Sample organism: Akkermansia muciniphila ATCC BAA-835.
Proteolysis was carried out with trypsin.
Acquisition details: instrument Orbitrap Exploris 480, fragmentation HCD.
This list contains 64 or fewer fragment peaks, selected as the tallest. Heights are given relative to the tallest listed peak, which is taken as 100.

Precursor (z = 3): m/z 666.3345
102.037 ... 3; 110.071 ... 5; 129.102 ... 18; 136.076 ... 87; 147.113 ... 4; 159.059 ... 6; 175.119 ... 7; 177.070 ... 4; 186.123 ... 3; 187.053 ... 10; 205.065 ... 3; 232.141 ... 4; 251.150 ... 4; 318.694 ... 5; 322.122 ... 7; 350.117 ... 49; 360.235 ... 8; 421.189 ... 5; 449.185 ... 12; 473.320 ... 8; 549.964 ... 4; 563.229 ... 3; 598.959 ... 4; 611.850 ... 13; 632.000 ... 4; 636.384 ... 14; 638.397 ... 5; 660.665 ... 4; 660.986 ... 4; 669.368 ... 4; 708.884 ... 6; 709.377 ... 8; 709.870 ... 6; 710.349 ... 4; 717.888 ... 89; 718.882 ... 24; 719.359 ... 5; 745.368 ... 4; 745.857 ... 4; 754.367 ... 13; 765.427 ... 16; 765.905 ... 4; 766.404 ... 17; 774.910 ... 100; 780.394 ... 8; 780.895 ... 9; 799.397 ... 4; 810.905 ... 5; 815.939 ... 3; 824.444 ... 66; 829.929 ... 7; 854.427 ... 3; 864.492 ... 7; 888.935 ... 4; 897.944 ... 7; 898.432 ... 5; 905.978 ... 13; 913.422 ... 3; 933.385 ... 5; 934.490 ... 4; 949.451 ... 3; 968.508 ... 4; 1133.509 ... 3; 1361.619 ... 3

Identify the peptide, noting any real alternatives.
(+26.02)-CGYVNPDRTTVEYIKGR
How sure: strong
Other contenders: none in contention

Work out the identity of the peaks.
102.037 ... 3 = a1; 110.071 ... 5 = none; 129.102 ... 18 = none; 136.076 ... 87 = Y immonium; 147.113 ... 4 = none; 159.059 ... 6 = a2; 175.119 ... 7 = y1; 177.070 ... 4 = none; 186.123 ... 3 = internal KG; 187.053 ... 10 = b2; 205.065 ... 3 = none; 232.141 ... 4 = y2; 251.150 ... 4 = none; 318.694 ... 5 = y5²⁺; 322.122 ... 7 = a3; 350.117 ... 49 = b3; 360.235 ... 8 = y3; 421.189 ... 5 = a4; 449.185 ... 12 = b4; 473.320 ... 8 = y4; 549.964 ... 4 = y14³⁺; 563.229 ... 3 = b5; 598.959 ... 4 = none; 611.850 ... 13 = y10²⁺; 632.000 ... 4 = none; 636.384 ... 14 = y5; 638.397 ... 5 = none; 660.665 ... 4 = prec-NH3³⁺; 660.986 ... 4 = none; 669.368 ... 4 = y11²⁺; 708.884 ... 6 = y12-H2O²⁺; 709.377 ... 8 = y12-NH3²⁺; 709.870 ... 6 = none; 710.349 ... 4 = none; 717.888 ... 89 = y12²⁺; 718.882 ... 24 = none; 719.359 ... 5 = none; 745.368 ... 4 = none; 745.857 ... 4 = none; 754.367 ... 13 = none; 765.427 ... 16 = y6; 765.905 ... 4 = y13-H2O²⁺; 766.404 ... 17 = y13-NH3²⁺; 774.910 ... 100 = y13²⁺; 780.394 ... 8 = none; 780.895 ... 9 = none; 799.397 ... 4 = none; 810.905 ... 5 = none; 815.939 ... 3 = y14-NH3²⁺; 824.444 ... 66 = y14²⁺; 829.929 ... 7 = none; 854.427 ... 3 = none; 864.492 ... 7 = y7; 888.935 ... 4 = none; 897.944 ... 7 = none; 898.432 ... 5 = none; 905.978 ... 13 = y15²⁺; 913.422 ... 3 = none; 933.385 ... 5 = none; 934.490 ... 4 = y16²⁺; 949.451 ... 3 = none; 968.508 ... 4 = none; 1133.509 ... 3 = b10; 1361.619 ... 3 = b12